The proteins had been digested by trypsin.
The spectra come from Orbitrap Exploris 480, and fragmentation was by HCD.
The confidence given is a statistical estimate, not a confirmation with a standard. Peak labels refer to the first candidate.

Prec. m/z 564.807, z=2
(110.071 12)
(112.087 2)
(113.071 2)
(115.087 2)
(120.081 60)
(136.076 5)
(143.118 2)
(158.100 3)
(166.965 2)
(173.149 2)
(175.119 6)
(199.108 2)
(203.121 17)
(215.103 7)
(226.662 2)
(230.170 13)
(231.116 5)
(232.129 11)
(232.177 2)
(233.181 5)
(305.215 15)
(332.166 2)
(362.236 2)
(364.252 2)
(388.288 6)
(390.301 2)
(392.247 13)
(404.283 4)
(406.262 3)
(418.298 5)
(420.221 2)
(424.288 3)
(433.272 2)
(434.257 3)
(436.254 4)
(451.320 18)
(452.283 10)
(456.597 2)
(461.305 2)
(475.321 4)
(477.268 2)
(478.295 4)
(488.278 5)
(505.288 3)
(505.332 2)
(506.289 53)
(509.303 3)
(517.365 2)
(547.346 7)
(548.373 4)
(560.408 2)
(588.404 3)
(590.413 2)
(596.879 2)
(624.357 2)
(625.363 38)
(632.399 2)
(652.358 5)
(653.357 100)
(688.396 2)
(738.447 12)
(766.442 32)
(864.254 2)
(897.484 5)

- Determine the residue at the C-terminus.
  N (asparagine).

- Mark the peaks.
  653.357 [b3], 120.081 [imm. F], 506.289 [b2], 625.363 [a3], 766.442 [b4], 203.121 [MV-CO internal], 305.215 [tag ion], 392.247 [b1], 738.447 [a4], 232.129 [y2], 215.103 [y2-NH3], 897.484 [b5], 488.278 [b2-H2O], 231.116 [MV internal], 478.295 [a2], 364.252 [a1]

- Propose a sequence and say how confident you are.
  [+304.2071]-SNFIMVN
Confidence in the match: 0.90
Next best: none

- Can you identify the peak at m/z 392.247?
  m/z 392.247 is assigned as b1, that is, the first residue (S), charge 1+.